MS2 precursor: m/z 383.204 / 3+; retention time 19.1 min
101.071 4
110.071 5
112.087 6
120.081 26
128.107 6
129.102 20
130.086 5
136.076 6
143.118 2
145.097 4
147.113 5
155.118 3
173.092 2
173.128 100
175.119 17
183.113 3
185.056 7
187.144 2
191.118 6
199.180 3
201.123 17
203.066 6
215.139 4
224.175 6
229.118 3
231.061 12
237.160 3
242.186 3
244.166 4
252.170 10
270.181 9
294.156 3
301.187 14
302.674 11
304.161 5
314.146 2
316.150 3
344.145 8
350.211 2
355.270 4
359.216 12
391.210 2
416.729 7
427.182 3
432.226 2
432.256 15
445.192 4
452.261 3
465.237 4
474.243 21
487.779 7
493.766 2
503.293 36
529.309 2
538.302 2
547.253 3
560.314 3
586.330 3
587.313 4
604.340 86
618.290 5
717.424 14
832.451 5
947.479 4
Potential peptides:
1. SLN[+0.9840]DITAKER (99%)
Chemical formula: C47H82N14O19 | Calculated monoisotopic mass: 1146.5881 Da | Explained intensity: 71% | Bonds covered: 8 of 9 | Protein match: ATP synthase peripheral stalk subunit OSCP, mitochondrial (ATP5PO, P48047) | Residues: 91-100 | Species: Homo sapiens | Order taken from the database: S1-L2
Assignments:
imm R-NH3	112.087
TA-CO internal	145.097
TA internal	173.092
a2	173.128
y1	175.119
b2-H2O	183.113
IT-CO internal	187.144
b2	201.123
N[+0.9840]D-CO internal	203.066
IT internal	215.139
LN[+0.9840] internal	229.118
N[+0.9840]D internal	231.061
TAK internal	301.187
y5++	302.674
y2	304.161
b3	316.150
LN[+0.9840]D internal	344.145
y6-H2O++	350.211
y6++	359.216
y7++	416.729
y3	432.256
N[+0.9840]DIT internal	445.192
y8-H2O++	465.237
y8++	474.243
y4	503.293
y5-H2O	586.330
y5-NH3	587.313
y5	604.340
y6	717.424
y7	832.451
y8	947.479

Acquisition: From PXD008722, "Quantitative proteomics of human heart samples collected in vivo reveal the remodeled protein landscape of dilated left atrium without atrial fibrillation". Derived from Homo sapiens. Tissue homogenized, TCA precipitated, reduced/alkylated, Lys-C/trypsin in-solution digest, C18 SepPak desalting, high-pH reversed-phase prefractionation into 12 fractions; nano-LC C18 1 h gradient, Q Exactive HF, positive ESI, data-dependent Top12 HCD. Sample conditions: material: right atrium biopsy; clinical group: mitral valve regurgitation; fraction: 2. Proteins were proteolysed with trypsin. Which fragmentation method? HCD.